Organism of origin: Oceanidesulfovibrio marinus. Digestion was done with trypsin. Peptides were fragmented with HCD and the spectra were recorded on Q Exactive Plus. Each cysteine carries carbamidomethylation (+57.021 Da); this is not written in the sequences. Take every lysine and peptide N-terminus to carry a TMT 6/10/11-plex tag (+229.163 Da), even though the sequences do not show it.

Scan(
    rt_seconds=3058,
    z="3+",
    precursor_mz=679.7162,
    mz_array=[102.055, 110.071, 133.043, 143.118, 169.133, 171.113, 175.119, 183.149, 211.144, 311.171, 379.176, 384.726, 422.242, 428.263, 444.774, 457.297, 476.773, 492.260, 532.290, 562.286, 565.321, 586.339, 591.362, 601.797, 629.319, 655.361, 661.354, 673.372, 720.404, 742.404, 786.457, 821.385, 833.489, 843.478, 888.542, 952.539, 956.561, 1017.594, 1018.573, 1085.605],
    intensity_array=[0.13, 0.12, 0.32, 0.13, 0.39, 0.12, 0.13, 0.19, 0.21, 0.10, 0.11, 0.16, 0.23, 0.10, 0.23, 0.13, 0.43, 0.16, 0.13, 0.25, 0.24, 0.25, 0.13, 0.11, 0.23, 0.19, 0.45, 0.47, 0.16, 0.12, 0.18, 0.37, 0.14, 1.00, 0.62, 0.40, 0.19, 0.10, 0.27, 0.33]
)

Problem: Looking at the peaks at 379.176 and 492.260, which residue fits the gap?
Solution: The distance between the peaks is 113.084, which fits the residue mass of leucine or isoleucine (L/I), 113.084.

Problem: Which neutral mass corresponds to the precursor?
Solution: 2036.127 Da, which is the difference m/z − 1.00728 multiplied by 3.

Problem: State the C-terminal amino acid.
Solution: Arginine, symbol R.

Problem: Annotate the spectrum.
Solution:
mz,ion
175.119,y1
379.176,y3
492.260,y4
629.319,y5
742.404,y6
952.539,y8
476.773,y8^2
457.297,b3
586.339,b4
673.372,b5
786.457,b6
843.478,b7
956.561,b8
1085.605,b9
428.263,y4-CH4SO
565.321,y5-CH4SO
888.542,y8-CH4SO
444.774,y8-CH4SO^2
532.290,y9-H2O^2
655.361,b5-H2O
143.118,int AV-CO
171.113,int AV
183.149,int PL-CO
211.144,int PL
102.055,immonium E
110.071,immonium H

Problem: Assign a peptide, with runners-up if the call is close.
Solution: GAVESLGLEPLLHLGM[Oxidation]R
Estimated confidence: 99%
Further peaks fit a co-eluting peptide: CTAVCPVNAIELGVFR (3+, m/z 679.03): b3 562.286, y5 591.362, b4 661.354, y6 720.404, b5 821.385, y7 833.489, y9 1018.573